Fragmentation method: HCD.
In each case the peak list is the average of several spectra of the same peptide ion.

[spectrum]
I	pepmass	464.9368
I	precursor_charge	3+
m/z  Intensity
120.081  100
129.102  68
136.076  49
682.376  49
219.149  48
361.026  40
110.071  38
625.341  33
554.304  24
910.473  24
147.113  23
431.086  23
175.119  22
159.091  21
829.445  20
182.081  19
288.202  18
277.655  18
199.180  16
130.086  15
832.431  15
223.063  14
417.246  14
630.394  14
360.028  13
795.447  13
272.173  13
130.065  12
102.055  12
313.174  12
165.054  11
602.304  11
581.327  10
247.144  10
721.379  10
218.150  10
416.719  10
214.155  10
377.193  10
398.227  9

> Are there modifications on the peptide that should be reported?
None.

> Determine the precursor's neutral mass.
1391.789 Da = 3 × (m/z − 1.00728).

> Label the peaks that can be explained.
120.08 -> b2-H2O^2, 110.07 -> imm. H, 625.34 -> y5, 554.30 -> y4, 910.47 -> y8, 175.12 -> y1, 288.20 -> y2, 277.66 -> y4^2, 417.25 -> y3, 795.45 -> y7, 102.06 -> imm. E, 313.17 -> y5^2, 581.33 -> b5-NH3, 398.23 -> y7^2

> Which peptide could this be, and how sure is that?
1) KQLIDGIAHELR [confident, 99%]

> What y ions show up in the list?
y1, y2, y3, y4, y5, y7 and y8.

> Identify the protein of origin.
Sensor protein RstB (rstB, P18392), residues 213 to 224.

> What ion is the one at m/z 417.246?
Assignment for m/z 417.246: y3, i.e. the last 3 residues (ELR), charge 1+.